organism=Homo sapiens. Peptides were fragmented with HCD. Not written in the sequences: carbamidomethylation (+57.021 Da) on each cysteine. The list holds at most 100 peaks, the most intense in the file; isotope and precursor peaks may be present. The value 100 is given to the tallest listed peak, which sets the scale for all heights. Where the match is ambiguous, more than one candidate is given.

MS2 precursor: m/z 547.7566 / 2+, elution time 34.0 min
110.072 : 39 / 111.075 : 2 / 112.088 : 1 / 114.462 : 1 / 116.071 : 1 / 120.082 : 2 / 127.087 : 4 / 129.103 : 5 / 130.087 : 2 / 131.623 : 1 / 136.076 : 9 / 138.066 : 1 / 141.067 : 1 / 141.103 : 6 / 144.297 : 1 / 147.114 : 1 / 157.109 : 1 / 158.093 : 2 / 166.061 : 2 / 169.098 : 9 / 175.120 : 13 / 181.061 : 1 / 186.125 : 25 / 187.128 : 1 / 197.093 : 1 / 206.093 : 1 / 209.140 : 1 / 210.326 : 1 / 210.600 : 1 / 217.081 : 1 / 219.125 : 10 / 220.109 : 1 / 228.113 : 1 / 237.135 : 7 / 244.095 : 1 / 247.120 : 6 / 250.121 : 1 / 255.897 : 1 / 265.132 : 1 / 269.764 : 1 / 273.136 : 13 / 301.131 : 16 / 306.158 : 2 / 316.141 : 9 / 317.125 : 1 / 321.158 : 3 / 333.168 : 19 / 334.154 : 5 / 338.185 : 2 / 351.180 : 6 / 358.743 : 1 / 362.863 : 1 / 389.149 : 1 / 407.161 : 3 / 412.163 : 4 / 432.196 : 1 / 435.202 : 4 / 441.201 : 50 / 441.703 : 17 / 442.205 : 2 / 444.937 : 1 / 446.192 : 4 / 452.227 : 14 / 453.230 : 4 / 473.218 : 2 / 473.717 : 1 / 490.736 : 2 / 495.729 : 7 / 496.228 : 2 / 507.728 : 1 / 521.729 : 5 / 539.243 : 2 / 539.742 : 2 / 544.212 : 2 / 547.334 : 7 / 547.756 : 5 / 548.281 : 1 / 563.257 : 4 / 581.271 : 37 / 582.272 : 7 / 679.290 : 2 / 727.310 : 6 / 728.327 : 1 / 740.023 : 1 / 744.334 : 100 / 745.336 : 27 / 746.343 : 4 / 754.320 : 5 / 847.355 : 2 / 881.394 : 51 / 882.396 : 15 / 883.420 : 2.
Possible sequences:
1) NVHYENYR, 99%
Mods: none; Elemental formula: C48H67N15O15; Theoretical neutral mass: 1093.4941 Da; Error: +4.1 ppm; Protein: Septin-7 (SEPTIN7, Q16181); Protein positions: 303-310; Taxon: Homo sapiens; Precursor neutral mass: 1093.499 Da
Peaks accounted for:
y1: 175.120
y2: 338.185
y3: 452.227
y4: 581.271
y5: 744.334
y6: 881.394
y6²⁺: 441.201
y7²⁺: 490.736
b3: 351.180
y1-H2O: 157.109
y1-NH3: 158.093
y2-NH3: 321.158
y3-NH3: 435.202
y4-H2O: 563.257
y5-NH3: 727.310
y6-H2O²⁺: 432.196
b2-NH3: 197.093
b3-H2O: 333.168
b3-NH3: 334.154
a2: 186.125
prec-NH3²⁺: 539.243
prec²⁺: 547.756
VH-CO internal: 209.140
VH internal: 237.135
EN internal: 244.095
HY-CO internal: 273.136
HY internal: 301.131
YEN-H2O internal: 389.149
YEN internal: 407.161
imm H: 110.072
imm R-NH3: 112.088
imm Y: 136.076
imm H+i: 111.075
a2+i: 187.128
y6²⁺+i: 441.703
y6²⁺+2i: 442.205
y3+i: 453.230
prec-NH3²⁺+i: 539.742
y4+i: 582.272
y5+i: 745.336
y5+2i: 746.343
y6+i: 882.396